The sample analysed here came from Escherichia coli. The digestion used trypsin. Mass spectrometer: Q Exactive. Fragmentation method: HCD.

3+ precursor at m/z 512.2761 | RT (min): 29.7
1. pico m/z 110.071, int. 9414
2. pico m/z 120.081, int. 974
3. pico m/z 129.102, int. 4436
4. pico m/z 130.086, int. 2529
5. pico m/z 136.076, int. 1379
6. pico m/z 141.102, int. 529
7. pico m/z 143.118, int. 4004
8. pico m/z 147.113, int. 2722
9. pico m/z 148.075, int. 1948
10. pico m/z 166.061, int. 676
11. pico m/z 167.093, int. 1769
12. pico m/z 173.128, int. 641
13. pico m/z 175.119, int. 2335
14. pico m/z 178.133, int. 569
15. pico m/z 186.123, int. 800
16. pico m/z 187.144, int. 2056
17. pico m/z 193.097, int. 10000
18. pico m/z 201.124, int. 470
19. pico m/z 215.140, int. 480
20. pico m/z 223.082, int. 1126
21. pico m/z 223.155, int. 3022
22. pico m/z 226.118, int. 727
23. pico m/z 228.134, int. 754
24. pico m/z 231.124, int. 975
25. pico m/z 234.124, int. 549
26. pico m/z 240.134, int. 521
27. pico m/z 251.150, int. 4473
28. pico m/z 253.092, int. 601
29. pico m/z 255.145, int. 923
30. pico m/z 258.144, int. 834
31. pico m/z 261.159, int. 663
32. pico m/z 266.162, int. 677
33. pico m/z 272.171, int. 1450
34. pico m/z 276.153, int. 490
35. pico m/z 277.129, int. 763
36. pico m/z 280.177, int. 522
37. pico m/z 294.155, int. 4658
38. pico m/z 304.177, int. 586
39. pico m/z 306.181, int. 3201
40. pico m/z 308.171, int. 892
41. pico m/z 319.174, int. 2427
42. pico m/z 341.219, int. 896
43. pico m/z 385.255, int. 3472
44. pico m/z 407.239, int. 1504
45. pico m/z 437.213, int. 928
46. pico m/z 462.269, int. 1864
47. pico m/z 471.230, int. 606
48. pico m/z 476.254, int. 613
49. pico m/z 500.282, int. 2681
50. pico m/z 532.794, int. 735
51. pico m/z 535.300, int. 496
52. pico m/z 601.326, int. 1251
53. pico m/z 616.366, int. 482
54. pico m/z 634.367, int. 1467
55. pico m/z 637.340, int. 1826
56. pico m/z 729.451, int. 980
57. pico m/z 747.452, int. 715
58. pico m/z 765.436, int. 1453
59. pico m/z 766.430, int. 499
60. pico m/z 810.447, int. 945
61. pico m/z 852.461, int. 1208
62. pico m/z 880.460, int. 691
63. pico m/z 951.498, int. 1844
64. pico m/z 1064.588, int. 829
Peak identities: y1 +R = 175.119 | y2 +P = 272.171 | y3 +L = 385.255 | y4 +D = 500.282 | y5 +H = 637.340 | y5++ = 319.174 | y6 +K = 765.436 | y7 +D = 880.460 | y8 +A = 951.498 | y8++ = 476.254 | y9 +L = 1064.588 | y9++ = 532.794 | y10++ +H = 601.326 | b3 +[Carbamidomethyl]-YLH = 471.230 | y2-NH3 = 255.145 | a1 = 193.097 | a2 = 306.181 | internal LH-CO = 223.155 | internal LH = 251.150 | internal HD = 253.092 | internal KH = 266.162 | internal HLAD = 437.213 | H immonium = 110.071 | Y immonium = 136.076
Plausible peptides: {"[Carbamidomethyl]-YLHLADKHDLPR": "70%"}
Measured neutral mass: 1533.806 Da